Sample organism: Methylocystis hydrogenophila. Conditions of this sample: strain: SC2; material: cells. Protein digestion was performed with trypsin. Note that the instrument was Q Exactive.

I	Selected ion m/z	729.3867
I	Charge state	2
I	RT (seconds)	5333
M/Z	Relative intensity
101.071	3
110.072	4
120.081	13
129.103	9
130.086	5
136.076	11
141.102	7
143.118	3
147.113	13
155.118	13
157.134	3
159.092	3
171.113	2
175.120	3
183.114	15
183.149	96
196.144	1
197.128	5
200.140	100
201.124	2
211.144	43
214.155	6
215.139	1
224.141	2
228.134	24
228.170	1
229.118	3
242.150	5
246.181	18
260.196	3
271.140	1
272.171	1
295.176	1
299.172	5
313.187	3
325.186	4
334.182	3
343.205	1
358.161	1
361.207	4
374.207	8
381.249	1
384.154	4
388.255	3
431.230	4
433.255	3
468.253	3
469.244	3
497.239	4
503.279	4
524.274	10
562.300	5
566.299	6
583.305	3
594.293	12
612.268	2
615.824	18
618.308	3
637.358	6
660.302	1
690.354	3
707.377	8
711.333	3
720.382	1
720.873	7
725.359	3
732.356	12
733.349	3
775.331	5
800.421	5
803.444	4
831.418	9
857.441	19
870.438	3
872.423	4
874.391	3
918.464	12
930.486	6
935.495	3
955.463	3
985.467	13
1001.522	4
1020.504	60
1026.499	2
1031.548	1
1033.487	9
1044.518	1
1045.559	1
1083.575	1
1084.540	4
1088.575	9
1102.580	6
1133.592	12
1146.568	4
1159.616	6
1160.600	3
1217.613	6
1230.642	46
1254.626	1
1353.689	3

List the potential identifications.
NIPIYGYIYDVK [99%]

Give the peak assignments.
  147.113 y1 +K
  246.181 y2 +V
  361.207 y3 +D
  524.274 y4 +Y
  637.358 y5 +I
  800.421 y6 +Y
  857.441 y7 +G
  1020.504 y8 +Y
  1133.592 y9 +I
  1230.642 y10 +P
  615.824 y10++
  228.134 b2 +NI
  325.186 b3 +P
  129.103 y1-H2O
  130.086 y1-NH3
  228.170 y2-H2O
  200.140 a2
  720.382 precursor-H2O++
  720.873 precursor-NH3++
  183.149 int IP-CO
  211.144 int IP
  374.207 int PIY
  384.154 int YGY
  431.230 int PIYG
  497.239 int IYGY
  594.293 int PIYGY
  707.377 int PIYGYI
  136.076 immonium Y